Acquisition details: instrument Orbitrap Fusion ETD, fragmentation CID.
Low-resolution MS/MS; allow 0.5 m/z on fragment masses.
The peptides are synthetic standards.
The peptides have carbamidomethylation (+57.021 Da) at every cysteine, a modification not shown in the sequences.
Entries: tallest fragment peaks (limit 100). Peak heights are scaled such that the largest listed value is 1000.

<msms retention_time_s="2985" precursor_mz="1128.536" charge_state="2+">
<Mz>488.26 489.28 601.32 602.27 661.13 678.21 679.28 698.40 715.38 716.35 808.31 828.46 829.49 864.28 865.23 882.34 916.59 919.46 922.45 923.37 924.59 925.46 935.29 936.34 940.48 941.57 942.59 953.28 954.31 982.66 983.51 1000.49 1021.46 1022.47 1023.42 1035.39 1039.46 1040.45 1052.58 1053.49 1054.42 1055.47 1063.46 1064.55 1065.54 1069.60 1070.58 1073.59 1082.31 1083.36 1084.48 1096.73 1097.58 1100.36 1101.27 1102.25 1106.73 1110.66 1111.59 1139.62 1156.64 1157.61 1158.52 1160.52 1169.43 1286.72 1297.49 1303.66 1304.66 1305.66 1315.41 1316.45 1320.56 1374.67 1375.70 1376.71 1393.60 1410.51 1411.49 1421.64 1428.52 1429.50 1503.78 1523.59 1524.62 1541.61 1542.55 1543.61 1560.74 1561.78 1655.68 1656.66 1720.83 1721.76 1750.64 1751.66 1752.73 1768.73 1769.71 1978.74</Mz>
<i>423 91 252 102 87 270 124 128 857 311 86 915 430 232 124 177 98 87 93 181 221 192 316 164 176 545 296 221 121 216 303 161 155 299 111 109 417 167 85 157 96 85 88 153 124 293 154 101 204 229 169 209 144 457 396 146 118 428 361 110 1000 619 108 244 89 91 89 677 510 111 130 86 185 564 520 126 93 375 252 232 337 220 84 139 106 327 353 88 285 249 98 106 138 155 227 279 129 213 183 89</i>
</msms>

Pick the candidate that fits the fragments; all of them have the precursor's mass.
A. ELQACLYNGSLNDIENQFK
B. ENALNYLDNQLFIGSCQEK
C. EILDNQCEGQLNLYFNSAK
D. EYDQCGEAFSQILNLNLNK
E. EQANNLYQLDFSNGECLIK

Selected: D, EYDQCGEAFSQILNLNLNK. The matched b and y ions number 4 for A, 0 for B, 2 for C, 22 for D and 0 for E.

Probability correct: 0.99
Peaks accounted for: 488.26 -> y4; 489.28 -> y4 M+1; 601.32 -> y5; 602.27 -> y5 M+1; 678.21 -> b5-H2O; 679.28 -> b5-H2O M+1; 715.38 -> y6; 716.35 -> y6 M+1; 828.46 -> y7; 829.49 -> y7 M+1; 864.28 -> b7-H2O; 882.34 -> b7; 935.29 -> b8-H2O; 941.57 -> y8; 942.59 -> y8 M+1; 953.28 -> b8; 954.31 -> b8 M+1; 982.66 -> y17 2+; 1052.58 -> y9-NH3; 1069.60 -> y9; 1070.58 -> y9 M+1; 1082.31 -> b9-H2O; 1083.36 -> b9-NH3; 1084.48 -> b9-NH3 M+1; 1100.36 -> b9; 1101.27 -> b9 M+1; 1139.62 -> y10-NH3; 1156.64 -> y10; 1157.61 -> y10 M+1; 1169.43 -> b10-H2O; 1286.72 -> y11-NH3; 1297.49 -> b11-H2O; 1303.66 -> y11; 1304.66 -> y11 M+1; 1315.41 -> b11; 1316.45 -> b11 M+1; 1374.67 -> y12; 1375.70 -> y12 M+1; 1410.51 -> b12-H2O; 1428.52 -> b12; 1429.50 -> b12 M+1; 1503.78 -> y13; 1523.59 -> b13-H2O; 1541.61 -> b13; 1542.55 -> b13 M+1; 1560.74 -> y14; 1561.78 -> y14 M+1; 1655.68 -> b14; 1656.66 -> b14 M+1; 1720.83 -> y15; 1721.76 -> y15 M+1; 1750.64 -> b15-H2O; 1751.66 -> b15-NH3; 1752.73 -> b15-NH3 M+1; 1768.73 -> b15; 1769.71 -> b15 M+1